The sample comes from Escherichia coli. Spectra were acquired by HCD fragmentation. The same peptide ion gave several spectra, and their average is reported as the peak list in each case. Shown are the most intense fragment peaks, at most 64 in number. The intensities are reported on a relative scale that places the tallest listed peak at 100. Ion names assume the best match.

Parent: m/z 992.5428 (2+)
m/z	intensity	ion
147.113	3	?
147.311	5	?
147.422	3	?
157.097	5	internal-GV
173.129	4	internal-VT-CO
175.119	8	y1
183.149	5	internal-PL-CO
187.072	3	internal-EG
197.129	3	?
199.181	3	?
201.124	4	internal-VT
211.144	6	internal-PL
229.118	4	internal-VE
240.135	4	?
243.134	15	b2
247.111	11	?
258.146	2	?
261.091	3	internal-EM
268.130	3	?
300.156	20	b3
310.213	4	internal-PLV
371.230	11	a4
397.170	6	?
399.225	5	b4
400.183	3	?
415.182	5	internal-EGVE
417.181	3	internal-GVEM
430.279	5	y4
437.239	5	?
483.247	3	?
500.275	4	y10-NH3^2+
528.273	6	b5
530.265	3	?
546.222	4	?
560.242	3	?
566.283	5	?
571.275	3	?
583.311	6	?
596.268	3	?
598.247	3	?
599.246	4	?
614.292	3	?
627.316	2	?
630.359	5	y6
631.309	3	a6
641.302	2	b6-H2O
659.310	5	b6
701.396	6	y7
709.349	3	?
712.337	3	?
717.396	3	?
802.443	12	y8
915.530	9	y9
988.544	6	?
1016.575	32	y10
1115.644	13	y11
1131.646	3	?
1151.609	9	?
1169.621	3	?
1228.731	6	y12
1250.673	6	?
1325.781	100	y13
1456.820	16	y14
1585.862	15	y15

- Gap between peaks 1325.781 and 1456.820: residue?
  Gap of 131.039 observed, consistent with residue mass 131.040 for methionine (M).

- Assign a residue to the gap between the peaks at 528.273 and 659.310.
  Gap 131.037: methionine (M), residue mass 131.040.

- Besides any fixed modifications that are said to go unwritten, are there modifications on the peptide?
  No reportable modification.

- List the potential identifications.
  LEGVEMPLVTLTAAEALAR, 99%

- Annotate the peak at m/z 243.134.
  It is b2 at m/z 243.134: the first 2 residues (LE), charge 1+.